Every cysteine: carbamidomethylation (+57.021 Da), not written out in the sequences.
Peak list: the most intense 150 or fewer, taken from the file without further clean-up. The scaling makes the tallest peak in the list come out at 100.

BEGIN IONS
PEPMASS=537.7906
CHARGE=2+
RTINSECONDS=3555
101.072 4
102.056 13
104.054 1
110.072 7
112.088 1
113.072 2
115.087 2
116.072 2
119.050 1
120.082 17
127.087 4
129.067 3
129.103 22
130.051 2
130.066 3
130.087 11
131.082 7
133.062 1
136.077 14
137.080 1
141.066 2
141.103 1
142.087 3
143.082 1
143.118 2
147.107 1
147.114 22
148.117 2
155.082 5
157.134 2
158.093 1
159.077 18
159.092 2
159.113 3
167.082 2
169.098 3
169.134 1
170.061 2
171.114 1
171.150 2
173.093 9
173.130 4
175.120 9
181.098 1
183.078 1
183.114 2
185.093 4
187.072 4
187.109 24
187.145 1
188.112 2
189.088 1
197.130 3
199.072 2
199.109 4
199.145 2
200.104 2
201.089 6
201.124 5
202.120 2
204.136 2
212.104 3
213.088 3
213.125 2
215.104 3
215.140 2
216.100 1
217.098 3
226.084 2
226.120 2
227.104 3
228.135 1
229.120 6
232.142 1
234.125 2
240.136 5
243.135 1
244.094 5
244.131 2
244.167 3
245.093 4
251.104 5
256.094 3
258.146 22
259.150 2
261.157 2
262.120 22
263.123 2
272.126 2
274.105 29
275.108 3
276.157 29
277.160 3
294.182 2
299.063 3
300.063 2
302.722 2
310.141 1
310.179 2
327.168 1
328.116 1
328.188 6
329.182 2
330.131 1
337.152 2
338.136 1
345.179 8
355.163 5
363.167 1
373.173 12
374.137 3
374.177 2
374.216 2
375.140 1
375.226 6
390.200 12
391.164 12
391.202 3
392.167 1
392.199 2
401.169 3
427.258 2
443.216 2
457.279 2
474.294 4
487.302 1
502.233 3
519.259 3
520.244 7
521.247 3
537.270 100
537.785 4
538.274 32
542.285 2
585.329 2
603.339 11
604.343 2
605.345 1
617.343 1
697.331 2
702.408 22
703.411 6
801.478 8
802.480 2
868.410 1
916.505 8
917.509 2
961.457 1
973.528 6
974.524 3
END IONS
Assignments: 102.056 is imm. E; 129.103 is y1-H2O; 130.087 is y1-NH3; 131.082 is a2; 141.066 is b2-H2O; 147.114 is y1; 148.117 is y1+i; 159.077 is b2; 256.094 is b3-H2O; 258.146 is y2-H2O; 259.150 is y2-H2O+i; 272.126 is internal-GDV; 274.105 is b3; 275.108 is b3+i; 276.157 is y2; 277.160 is y2+i; 310.179 is internal-VVE-H2O; 328.188 is internal-VVE; 345.179 is a4; 355.163 is b4-H2O; 373.173 is b4; 374.177 is b4+i; 375.226 is y3; 427.258 is internal-VVEV; 443.216 is internal-DVVE; 474.294 is y4; 585.329 is y5-H2O; 603.339 is y5; 604.343 is y5+i; 605.345 is y5+2i; 702.408 is y6; 703.411 is y6+i; 801.478 is y7; 802.480 is y7+i; 916.505 is y8; 917.509 is y8+i; 973.528 is y9; 974.524 is y9+i
Best hit: TGDVVEVVEK
Assignment confidence: high, 99%
PTMs: none | Molecular formula: C46H79N11O18 | Intensity explained: 39% | Bond coverage: 9 of 9 | Precursor neutral mass: 1073.567 Da

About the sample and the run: Sampled organism(s): Homo sapiens. Conditions of this sample: material: saliva; clinical group: healthy; fraction: 7. Fragmentation | HCD.